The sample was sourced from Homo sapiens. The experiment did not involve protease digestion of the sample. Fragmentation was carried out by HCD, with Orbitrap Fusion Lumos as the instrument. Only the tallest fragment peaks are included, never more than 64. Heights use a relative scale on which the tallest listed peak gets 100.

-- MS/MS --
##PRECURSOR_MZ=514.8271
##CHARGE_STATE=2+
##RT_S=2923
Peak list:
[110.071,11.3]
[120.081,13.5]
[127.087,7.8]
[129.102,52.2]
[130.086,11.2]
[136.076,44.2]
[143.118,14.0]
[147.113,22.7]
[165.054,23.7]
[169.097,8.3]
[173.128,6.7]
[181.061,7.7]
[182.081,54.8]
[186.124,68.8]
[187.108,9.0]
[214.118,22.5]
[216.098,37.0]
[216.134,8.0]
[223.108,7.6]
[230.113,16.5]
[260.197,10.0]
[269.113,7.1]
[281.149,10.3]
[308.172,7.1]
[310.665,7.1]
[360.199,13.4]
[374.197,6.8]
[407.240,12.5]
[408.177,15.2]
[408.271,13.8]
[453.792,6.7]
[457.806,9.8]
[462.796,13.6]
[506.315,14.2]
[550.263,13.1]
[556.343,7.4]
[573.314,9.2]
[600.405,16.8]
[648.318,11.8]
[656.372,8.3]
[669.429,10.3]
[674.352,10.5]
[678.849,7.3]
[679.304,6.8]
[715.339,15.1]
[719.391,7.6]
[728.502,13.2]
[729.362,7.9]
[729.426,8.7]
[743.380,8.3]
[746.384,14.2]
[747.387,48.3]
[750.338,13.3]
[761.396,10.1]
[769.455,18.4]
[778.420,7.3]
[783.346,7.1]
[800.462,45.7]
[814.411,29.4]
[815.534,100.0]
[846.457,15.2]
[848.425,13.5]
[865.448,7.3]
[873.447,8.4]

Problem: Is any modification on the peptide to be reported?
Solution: No modifications to list.

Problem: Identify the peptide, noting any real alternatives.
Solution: NVSKLNILK, probability 99%

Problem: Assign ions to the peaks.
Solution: y7 815.53, a2 186.12, y1-H2O 129.10, y1 147.11, b2 214.12, b7 769.46, y5 600.41, p-NH3^2 506.32, y7^2 408.27, y6 728.50, y1-NH3 130.09, y2 260.20, y8^2 457.81, b6 656.37
Probable second peptide in the scan: SQVGLHPEY (2+), giving y1 182.08, b2 216.10, y3 408.18, y6 715.34, y7 814.41, b8 848.43